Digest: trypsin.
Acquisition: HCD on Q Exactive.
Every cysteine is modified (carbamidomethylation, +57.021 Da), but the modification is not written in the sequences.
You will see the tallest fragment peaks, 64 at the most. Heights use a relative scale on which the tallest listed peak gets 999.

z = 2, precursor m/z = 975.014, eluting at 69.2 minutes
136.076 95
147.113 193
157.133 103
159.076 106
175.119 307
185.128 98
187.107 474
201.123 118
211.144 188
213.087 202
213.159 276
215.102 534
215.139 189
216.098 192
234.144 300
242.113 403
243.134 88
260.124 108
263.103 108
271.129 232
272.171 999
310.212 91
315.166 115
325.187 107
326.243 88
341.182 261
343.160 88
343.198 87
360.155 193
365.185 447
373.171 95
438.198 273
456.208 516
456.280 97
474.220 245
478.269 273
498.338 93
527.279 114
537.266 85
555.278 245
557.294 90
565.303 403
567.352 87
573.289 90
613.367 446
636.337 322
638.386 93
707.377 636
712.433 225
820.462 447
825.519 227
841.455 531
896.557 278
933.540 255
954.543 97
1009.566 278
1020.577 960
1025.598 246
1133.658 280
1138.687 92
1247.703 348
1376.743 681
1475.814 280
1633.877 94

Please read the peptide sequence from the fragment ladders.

The precursor ion (m/z 975.014, charge 2+) has a neutral mass of 1948.013 Da.

y series, C-terminal residue first, counted from water plus a proton (19.018):
y1 147.113: +128.095 = K
y2 234.144: +87.031 = S
y3 365.185: +131.041 = M
y4 478.269: +113.084 = L/I
y5 565.303: +87.034 = S
y6 636.337: +71.034 = A
y7 707.377: +71.040 = A
y8 820.462: +113.085 = L/I
y9 933.540: +113.078 = L/I
y10 1020.577: +87.037 = S
y11 1133.658: +113.081 = L/I
y12 1247.703: +114.045 = N
y13 1376.743: +129.040 = E
y14 1475.814: +99.071 = V
y16 1633.877: +158.063 = maybe A + S, or G + T; order not shown
Taking the last y ion from MH+ leaves 315.14 = an unresolved gap

Start at 1.007 (a proton) and follow the b series from the N-terminus:
b2 215.102: +214.095 = maybe D + V; order not shown
b4 373.171: +158.069 = maybe A + S, or G + T; order not shown
b5 474.220: +101.049 = T
b6 573.289: +99.069 = V

Given the precursor mass, the b ion at 215.102 and the y ion at 1633.877 break bonds that are 101.05 apart: T
Given the precursor mass, the b ion at 373.171 and the y ion at 1633.877 break bonds that are 57.02 apart: G

The steps fix [gap 214.095]TGTVENLSLLAASLMSK, where a mass stands for residues that they leave open. L = Leu or Ile.

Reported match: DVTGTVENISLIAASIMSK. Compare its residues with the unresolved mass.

DV accounts for the 214.095 gap (calc. 214.095).
Peptide mass: 1948.019 Da (calculated).

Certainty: very high, 99%
Peak labels: 147.113 y1; 234.144 y2; 365.185 y3; 478.269 y4; 565.303 y5; 636.337 y6; 707.377 y7; 820.462 y8; 933.540 y9; 1020.577 y10; 1133.658 y11; 1247.703 y12; 1376.743 y13; 1475.814 y14; 1633.877 y16; 215.102 b2; 373.171 b4; 474.220 b5; 573.289 b6; 456.208 b5-H2O; 555.278 b6-H2O; 187.107 a2; 157.133 internal IA-CO; 159.076 internal TG; 185.128 internal IA; 201.123 internal VT; 242.113 internal TGT-H2O; 260.124 internal TGT; 315.166 internal NIS; 343.160 internal VEN; 343.198 internal IAAS